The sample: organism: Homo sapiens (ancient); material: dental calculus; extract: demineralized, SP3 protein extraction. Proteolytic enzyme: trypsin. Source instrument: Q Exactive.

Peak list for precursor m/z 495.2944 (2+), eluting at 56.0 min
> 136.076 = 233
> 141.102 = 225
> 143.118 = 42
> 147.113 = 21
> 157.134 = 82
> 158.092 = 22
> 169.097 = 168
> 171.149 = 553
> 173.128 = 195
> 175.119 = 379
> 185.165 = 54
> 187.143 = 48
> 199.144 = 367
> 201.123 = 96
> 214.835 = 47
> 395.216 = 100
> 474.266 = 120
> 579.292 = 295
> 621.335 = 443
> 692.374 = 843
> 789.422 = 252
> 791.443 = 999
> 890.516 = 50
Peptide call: VVVLQM[Dioxidation]LR
How sure: 85%
Other contenders: none found
Calculated monoisotopic mass: 988.5739 Da
Precursor mass error: +0.3 ppm
Explained intensity: 62%
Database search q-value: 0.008
Measured neutral mass: 988.574 Da
Peak labels: 158.09 -> y1-NH3+; 171.15 -> a2+; 175.12 -> y1+; 199.14 -> b2+; 579.29 -> y4+; 692.37 -> y5+; 791.44 -> y6+; 890.52 -> y7+